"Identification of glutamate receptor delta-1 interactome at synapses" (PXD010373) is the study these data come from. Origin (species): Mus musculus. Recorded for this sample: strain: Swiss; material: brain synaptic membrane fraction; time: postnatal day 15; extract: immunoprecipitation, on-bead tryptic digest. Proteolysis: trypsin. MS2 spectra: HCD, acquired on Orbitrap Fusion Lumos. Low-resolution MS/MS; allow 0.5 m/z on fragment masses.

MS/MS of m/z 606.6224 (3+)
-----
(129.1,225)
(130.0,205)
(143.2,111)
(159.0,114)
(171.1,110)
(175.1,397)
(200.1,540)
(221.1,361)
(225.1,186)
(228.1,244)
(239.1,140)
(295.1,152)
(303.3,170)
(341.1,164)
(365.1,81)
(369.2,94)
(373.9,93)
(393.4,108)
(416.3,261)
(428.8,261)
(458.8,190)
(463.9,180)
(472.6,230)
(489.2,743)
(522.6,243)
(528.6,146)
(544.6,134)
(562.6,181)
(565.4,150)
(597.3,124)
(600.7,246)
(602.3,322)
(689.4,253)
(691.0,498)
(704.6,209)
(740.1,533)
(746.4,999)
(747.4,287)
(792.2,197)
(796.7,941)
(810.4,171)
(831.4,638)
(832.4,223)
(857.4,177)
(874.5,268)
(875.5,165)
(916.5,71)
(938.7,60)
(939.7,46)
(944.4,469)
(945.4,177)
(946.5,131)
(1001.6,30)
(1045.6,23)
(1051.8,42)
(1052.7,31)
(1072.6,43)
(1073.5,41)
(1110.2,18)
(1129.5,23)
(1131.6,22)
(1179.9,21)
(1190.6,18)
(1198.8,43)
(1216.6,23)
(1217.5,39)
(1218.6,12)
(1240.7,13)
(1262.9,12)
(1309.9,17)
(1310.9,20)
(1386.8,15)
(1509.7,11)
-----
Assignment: DSDRNWGLQGSLGEQR, probability 99%
Modifications: none | Formula: C74H116N26O28 | Theoretical neutral mass: 1816.8452 Da | Error: +0.1 ppm | Matched intensity: 53% | Bonds covered: 9 of 15 | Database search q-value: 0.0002 | Species: Mus musculus | Order not fixed by the main ion series: D1-N5, G13-E14, Q15-R16
Peak assignments: {"W immonium": 159.0, "y(1) or a(2)": 175.1, "b(5)²⁺": 295.1, "y(2)": 303.3, "y(7)²⁺": 373.9, "b(7)²⁺": 416.3, "y(8)-H2O²⁺": 428.8, "b(8)-H2O²⁺": 463.9, "b(8)²⁺": 472.6, "y(4)": 489.2, "y(10)²⁺": 522.6, "b(10)²⁺": 565.4, "prec-H2O³⁺": 600.7, "y(5)": 602.3, "y(6)": 689.4, "y(7)": 746.4, "y(7) 13C": 747.4, "b(7)": 831.4, "b(7) 13C": 832.4, "y(8)-NH3": 857.4, "y(8)": 874.5, "y(8) 13C": 875.5, "a(8)": 916.5, "b(8)": 944.4, "b(8) 13C": 945.4, "b(9)": 1072.6, "b(10)": 1129.5, "b(11)": 1216.6}